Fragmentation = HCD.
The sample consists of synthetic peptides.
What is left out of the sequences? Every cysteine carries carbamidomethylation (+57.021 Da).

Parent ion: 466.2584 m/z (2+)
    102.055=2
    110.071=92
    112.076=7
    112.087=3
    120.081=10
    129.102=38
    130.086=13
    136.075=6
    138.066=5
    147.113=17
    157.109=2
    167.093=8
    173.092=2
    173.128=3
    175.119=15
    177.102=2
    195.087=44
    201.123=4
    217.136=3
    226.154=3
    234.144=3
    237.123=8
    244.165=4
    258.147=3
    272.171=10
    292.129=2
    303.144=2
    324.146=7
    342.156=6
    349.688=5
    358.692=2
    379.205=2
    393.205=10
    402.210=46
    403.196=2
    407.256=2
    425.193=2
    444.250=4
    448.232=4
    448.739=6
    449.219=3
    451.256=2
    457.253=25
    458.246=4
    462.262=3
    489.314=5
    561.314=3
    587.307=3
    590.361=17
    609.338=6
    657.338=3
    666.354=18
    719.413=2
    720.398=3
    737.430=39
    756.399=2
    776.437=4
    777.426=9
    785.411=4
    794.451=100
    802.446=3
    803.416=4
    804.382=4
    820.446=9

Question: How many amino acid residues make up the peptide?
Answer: Peptide length = 8 residues.

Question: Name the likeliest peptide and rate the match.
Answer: HGFTVRSK
Match probability: 0.99

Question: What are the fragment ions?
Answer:
y7 794.451
imm H 110.071
b2 195.087
y6 737.430
y1-H2O 129.102
parent-H2O++ 457.253
y1 147.113
y5 590.361
y1-NH3 130.086
imm F 120.081
b7++ 393.205
y7-NH3 777.426
a2 167.093
b3-H2O 324.146
b3 342.156
b6++ 349.688
y4 489.314
b7 785.411
internal-TV 201.123
y7-H2O 776.437
y6-NH3 720.398
internal-TV-CO 173.128
imm R-NH3 112.087
y2 234.144
b4-H2O 425.193
y6-H2O 719.413

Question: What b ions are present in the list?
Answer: b2, b3, b6 and b7.

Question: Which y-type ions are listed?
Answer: y1, y2, y4, y5, y6 and y7.